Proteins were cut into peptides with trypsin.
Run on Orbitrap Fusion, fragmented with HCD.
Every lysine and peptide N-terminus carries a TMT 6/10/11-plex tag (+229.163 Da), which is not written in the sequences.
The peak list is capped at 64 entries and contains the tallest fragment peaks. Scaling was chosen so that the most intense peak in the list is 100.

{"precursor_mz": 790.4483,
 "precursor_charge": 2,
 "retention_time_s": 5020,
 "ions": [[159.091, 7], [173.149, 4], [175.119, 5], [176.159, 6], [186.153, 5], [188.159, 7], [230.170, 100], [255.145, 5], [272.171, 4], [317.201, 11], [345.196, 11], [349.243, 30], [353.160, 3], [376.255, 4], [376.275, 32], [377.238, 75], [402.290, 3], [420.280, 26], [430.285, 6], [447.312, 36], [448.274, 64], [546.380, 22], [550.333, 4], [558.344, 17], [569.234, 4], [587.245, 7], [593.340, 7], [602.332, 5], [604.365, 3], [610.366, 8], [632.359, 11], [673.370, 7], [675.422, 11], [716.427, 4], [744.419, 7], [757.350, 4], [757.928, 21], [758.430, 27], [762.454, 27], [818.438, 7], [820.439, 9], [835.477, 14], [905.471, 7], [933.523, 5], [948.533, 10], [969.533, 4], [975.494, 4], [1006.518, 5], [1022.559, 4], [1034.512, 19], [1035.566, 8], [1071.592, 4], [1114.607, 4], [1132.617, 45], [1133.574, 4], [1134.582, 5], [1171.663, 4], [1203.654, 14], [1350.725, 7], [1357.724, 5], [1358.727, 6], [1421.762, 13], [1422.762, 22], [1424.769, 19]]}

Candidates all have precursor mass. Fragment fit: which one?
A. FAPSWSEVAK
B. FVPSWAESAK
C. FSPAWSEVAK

A = FAPSWSEVAK. Matches (b and y ions) = 17 for A, 6 for B and 14 for C.

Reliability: 0.99
Peak labels: 159.09 is imm(W), 230.17 is intact tag, 349.24 is a1, 376.28 is y1, 377.24 is b1, 420.28 is a2, 430.29 is y2-NH3, 447.31 is y2, 448.27 is b2, 546.38 is y3, 587.25 is internal-PSWSE, 602.33 is y9++, 604.37 is a4, 632.36 is b4, 675.42 is y4, 762.45 is y5, 818.44 is b5, 905.47 is b6, 948.53 is y6, 1006.52 is a7, 1034.51 is b7, 1035.57 is y7, 1114.61 is y8-H2O, 1132.62 is y8, 1133.57 is b8, 1134.58 is b8 M+1, 1203.65 is y9